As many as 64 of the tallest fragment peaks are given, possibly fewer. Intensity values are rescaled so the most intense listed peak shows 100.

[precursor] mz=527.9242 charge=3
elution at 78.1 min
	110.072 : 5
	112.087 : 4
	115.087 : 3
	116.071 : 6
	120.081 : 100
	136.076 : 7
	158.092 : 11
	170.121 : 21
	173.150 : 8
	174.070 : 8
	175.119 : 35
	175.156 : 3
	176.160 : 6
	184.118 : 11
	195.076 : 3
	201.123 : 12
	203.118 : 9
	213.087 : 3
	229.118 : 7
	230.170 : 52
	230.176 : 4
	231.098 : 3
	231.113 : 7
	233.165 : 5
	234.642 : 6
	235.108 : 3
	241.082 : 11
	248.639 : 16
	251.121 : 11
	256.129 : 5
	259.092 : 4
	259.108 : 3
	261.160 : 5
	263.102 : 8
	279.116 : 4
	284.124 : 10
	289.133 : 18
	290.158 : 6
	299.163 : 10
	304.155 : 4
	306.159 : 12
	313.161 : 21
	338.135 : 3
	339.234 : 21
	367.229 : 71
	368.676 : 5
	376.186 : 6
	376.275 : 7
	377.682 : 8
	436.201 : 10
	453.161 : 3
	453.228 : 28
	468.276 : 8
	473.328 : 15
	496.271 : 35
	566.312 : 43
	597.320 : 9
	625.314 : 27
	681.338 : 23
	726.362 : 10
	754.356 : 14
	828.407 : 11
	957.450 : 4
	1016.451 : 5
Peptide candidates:
1. (tmt)-HEEEFDLFMR (confidence 99%)
Modifications: a TMT 6/10/11-plex tag on the N-terminus
Theoretical neutral mass: 1580.7496 Da
Mass error: +0.7 ppm
Matched intensity: 82%
Bonds covered: 9 of 9
Organism: Homo sapiens
Measured neutral mass: 1580.751 Da
Residues whose order the peaks leave open: none
Explained peaks: immonium F 120.081; b1 367.229; cleaved tag 230.170; y4 566.312; b2 496.271; y1 175.119; y3 453.228; b3 625.314; y5 681.338; a1 339.234; b3^2+ 313.161; y2-NH3 289.133; b2^2+ 248.639; b4 754.356; y2 306.159; internal-DL-CO 201.123; internal-FM-CO 251.121; y6 828.407; internal-EE-H2O 241.082; b1^2+ 184.118; y1-NH3 158.092; y3-NH3 436.201; a4 726.362; a3 597.320; b4^2+ 377.682; a2 468.276; internal-FD 263.102; internal-DL 229.118; internal-FDL 376.186; internal-LF 261.160; immonium H 110.072; b4-H2O^2+ 368.676; b6 1016.451; internal-LF-CO 233.165; internal-EE 259.092; y7 957.450; internal-FM 279.116; b3-H2O^2+ 304.155; immonium R-NH3 112.087; internal-FD-CO 235.108; internal-EE-CO 231.098

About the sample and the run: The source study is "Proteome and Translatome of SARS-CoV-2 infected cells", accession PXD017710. Derived from Homo sapiens. The sample: run type: fraction series; material: cells; fraction: 2. Digestion was done with trypsin. Spectra were acquired by HCD fragmentation; the instrument was Q Exactive HF.